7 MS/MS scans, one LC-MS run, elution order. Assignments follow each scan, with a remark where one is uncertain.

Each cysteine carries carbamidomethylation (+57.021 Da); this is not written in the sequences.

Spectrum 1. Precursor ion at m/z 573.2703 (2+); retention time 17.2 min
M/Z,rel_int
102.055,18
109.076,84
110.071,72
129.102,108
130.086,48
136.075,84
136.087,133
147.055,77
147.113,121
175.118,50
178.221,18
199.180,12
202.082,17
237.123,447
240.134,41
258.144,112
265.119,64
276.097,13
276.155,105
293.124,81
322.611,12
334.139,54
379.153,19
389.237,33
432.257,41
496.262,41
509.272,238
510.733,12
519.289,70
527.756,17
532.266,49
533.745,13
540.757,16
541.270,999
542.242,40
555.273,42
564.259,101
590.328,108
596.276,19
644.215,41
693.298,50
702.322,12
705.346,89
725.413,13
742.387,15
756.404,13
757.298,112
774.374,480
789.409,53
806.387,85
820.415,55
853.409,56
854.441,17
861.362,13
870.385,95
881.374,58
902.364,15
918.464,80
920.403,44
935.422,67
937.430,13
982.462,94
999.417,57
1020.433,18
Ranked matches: no reliable match

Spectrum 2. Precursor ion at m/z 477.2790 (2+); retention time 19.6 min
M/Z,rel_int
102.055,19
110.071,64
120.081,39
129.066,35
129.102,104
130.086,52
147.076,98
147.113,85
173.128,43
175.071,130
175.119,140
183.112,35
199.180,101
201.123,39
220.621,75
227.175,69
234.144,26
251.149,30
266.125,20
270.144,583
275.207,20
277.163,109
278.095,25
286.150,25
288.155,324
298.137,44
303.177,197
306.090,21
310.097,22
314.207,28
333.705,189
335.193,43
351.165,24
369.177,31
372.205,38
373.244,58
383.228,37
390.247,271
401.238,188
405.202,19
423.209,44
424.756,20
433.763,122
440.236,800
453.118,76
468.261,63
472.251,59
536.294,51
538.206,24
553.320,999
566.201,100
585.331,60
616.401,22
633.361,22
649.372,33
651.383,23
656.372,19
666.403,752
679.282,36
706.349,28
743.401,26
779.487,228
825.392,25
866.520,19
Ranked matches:
- SSLIIHQR (0.30)
- SSLILHQR (0.30)
- SSILLHQR (0.30)
Leucine and isoleucine cannot be told apart here.
Marked peaks, taking the likeliest candidate: 110.071 (imm(H)); 147.076 (a2); 173.128 (int SL-CO); 175.071 (b2); 175.119 (y1); 183.112 (int SL-H2O); 199.180 (int LI-CO); 201.123 (int SL); 227.175 (int LI); 251.149 (int IH); 266.125 (int HQ); 270.144 (b3-H2O); 277.163 (y4²⁺); 286.150 (y2-NH3); 288.155 (b3); 303.177 (y2); 314.207 (int SLI); 333.705 (y5²⁺); 373.244 (a4); 383.228 (b4-H2O); 390.247 (y6²⁺); 401.238 (b4); 423.209 (y3-NH3); 424.756 (y7-H2O²⁺); 433.763 (y7²⁺); 440.236 (y3); 536.294 (y4-NH3); 553.320 (y4); 649.372 (y5-NH3); 651.383 (b6); 666.403 (y5); 779.487 (y6); 866.520 (y7)

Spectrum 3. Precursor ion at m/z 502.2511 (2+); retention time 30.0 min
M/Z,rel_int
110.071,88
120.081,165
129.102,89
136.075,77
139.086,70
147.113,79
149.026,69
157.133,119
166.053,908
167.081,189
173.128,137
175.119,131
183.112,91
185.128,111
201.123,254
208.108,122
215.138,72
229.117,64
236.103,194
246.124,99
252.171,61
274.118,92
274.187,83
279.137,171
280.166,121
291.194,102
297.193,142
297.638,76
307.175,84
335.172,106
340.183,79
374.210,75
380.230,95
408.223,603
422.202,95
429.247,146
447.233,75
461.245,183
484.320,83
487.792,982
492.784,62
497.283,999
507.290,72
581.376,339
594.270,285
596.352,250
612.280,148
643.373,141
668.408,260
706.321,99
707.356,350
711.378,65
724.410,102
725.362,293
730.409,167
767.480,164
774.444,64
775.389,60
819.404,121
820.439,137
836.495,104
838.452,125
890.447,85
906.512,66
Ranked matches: none found

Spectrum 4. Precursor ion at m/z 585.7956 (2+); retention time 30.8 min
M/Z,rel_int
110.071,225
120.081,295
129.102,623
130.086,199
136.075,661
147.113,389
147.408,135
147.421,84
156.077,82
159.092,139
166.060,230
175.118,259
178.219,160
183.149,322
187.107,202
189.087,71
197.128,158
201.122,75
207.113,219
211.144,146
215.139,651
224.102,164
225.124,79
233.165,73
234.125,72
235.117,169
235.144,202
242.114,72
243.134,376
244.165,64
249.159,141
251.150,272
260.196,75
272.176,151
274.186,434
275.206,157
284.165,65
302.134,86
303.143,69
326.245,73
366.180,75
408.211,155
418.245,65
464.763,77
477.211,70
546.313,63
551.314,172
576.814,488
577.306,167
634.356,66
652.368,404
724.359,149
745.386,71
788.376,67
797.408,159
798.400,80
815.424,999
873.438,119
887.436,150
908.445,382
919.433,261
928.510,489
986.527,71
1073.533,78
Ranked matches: unassigned

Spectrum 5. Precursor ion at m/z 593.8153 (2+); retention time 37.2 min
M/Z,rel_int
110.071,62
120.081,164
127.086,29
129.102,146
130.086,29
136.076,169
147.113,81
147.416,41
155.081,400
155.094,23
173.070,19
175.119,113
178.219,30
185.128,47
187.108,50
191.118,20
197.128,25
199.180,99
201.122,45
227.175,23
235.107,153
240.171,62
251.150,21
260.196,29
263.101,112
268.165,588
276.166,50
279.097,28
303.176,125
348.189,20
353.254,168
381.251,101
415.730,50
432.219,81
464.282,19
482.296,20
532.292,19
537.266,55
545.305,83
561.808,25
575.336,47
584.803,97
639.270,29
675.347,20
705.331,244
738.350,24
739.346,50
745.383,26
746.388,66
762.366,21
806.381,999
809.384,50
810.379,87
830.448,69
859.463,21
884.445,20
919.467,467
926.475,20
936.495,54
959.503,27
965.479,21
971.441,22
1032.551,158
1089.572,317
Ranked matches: unknown

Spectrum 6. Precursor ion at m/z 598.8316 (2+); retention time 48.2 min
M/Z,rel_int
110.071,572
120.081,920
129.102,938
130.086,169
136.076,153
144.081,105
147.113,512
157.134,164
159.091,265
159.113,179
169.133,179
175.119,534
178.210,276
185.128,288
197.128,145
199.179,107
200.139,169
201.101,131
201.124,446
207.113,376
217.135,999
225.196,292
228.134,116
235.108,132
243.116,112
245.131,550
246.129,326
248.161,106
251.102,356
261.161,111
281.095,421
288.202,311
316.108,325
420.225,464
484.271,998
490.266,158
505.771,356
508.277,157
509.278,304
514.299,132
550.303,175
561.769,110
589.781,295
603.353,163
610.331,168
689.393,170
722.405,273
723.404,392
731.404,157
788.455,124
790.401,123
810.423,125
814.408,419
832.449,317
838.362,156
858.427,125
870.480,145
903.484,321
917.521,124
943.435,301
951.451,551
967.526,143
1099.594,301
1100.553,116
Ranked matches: no peptide assigned

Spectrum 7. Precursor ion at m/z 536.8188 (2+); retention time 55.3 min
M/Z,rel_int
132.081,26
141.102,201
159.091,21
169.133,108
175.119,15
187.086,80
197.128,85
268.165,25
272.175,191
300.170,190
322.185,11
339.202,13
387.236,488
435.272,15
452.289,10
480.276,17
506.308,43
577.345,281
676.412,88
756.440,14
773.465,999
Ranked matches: unknown

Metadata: MS2 spectra: HCD, acquired on Orbitrap Fusion ETD. Sample: chemically synthesised peptides.